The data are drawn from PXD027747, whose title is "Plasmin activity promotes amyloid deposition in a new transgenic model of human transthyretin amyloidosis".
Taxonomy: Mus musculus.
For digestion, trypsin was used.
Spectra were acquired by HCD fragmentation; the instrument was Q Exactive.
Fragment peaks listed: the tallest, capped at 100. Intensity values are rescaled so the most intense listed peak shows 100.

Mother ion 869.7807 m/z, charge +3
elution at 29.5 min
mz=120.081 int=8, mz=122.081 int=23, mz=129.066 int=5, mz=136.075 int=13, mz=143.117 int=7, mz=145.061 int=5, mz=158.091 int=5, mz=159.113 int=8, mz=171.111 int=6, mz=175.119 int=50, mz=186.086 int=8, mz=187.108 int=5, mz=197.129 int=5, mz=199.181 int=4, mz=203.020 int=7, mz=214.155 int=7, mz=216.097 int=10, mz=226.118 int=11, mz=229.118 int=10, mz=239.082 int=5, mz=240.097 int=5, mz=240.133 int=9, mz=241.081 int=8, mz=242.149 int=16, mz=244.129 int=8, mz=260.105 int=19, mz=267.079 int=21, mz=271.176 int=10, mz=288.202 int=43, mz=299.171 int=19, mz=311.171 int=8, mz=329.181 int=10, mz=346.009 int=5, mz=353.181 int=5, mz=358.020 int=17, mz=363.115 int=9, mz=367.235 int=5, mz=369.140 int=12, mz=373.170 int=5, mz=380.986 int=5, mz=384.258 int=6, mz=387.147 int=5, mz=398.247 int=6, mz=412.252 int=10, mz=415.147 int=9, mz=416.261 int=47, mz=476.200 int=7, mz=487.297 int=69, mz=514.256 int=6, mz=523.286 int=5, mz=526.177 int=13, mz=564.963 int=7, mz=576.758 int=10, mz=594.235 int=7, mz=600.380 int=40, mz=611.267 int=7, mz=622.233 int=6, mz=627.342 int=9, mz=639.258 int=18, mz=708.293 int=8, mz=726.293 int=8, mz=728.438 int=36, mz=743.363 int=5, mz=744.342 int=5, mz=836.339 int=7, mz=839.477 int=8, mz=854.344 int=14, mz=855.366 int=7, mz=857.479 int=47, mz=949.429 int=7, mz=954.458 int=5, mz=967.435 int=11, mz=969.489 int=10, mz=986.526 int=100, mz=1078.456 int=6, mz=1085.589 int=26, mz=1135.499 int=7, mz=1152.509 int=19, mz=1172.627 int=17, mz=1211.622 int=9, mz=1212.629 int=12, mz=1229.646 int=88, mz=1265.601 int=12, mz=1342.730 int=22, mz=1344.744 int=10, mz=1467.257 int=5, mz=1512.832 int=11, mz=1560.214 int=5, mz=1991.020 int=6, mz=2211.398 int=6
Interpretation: YCMQLSQIQGLIGSVEEQLAQLR
P(correct): 99%
Mods: none; Theoretical neutral mass: 2606.3196 Da; Precursor error: +0.2 ppm; Intensity explained: 82%; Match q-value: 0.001; Measured neutral mass: 2606.320 Da; Order not shown by the fragments: Y1-C2, M3-Q4
Peak identities: 136.08 = Imm-Y, 143.12 = int(GL-CO), 145.06 = int(GS), 158.09 = y1-NH3, 159.11 = int(SV-CO), 171.11 = int(GL), 175.12 = y1, 186.09 = int(QG), 187.11 = int(SV), 214.16 = int(QL-CO), 216.10 = int(SQ), 226.12 = int(GSV-H2O), 229.12 = int(VE), 239.08 = a2, 242.15 = int(QL), 244.13 = int(GSV), 260.11 = int(MQ), 267.08 = b2, 271.18 = y2-NH3, 288.20 = y2, 299.17 = int(IQG), 311.17 = int(QLS-H2O), 329.18 = int(QLS), 363.12 = int(CMQ), 369.14 = int(EEQ-H2O), 373.17 = int(GSVE), 387.15 = int(EEQ), 398.25 = y3-H2O, 412.25 = int(IQGL), 416.26 = y3, 476.20 = int(CMQL), 487.30 = y4, 526.18 = b4, 600.38 = y5, 611.27 = a5, 622.23 = b5-NH3, 639.26 = b5, 726.29 = b6, 728.44 = y6, 836.34 = b7-H2O, 839.48 = y7-H2O, 854.34 = b7, 857.48 = y7, 949.43 = b8-H2O, 967.44 = b8, 969.49 = y8-NH3, 986.53 = y8, 1078.46 = b9-NH3, 1085.59 = y9, 1135.50 = b10-NH3, 1152.51 = b10, 1172.63 = y10, 1211.62 = y11-H2O, 1212.63 = y11-NH3, 1229.65 = y11, 1265.60 = b11, 1342.73 = y12, 1512.83 = y14